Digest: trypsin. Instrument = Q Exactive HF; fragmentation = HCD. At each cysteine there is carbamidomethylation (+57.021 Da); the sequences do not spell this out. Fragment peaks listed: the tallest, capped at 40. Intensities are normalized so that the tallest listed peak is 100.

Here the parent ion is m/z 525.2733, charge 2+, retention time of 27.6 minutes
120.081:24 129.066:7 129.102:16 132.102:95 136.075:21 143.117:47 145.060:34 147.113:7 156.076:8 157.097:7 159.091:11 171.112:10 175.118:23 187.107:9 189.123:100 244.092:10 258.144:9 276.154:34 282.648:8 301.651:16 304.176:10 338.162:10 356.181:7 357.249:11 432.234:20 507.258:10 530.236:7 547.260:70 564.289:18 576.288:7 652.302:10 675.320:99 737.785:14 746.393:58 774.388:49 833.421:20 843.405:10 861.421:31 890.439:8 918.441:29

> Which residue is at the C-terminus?
L/I, that is, leucine or isoleucine.

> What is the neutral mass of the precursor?
First m/z − 1.00728, then × 2: 1048.532 Da.

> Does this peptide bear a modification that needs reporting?
Nope.

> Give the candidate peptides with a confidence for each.
RFQDQVSGL
Estimated probability: 99%

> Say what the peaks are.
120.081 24 imm(F)
129.066 7 n/a
129.102 16 n/a
132.102 95 y1
136.075 21 n/a
143.117 47 n/a
145.060 34 int SG
147.113 7 n/a
156.076 8 n/a
157.097 7 n/a
159.091 11 n/a
171.112 10 y2-H2O
175.118 23 n/a
187.107 9 int VS
189.123 100 y2
244.092 10 int QD
258.144 9 y3-H2O
276.154 34 y3
282.648 8 n/a
301.651 16 n/a
304.176 10 b2
338.162 10 b5++
356.181 7 n/a
357.249 11 n/a
432.234 20 b3
507.258 10 n/a
530.236 7 b4-NH3
547.260 70 b4
564.289 18 n/a
576.288 7 n/a
652.302 10 n/a
675.320 99 b5
737.785 14 n/a
746.393 58 a6
774.388 49 b6
833.421 20 a7
843.405 10 b7-H2O
861.421 31 b7
890.439 8 a8
918.441 29 b8

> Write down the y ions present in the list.
y1, y2 and y3.

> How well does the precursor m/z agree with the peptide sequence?
A theoretical m/z of 525.2724 puts the error at +1.8 ppm.

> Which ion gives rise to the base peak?
m/z 189.123 is identified as y2, representing the last 2 residues (GL), charge 1+.

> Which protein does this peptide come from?
Mucin-2 (Fcgbpl1, E9PVG8), residues 186 to 194.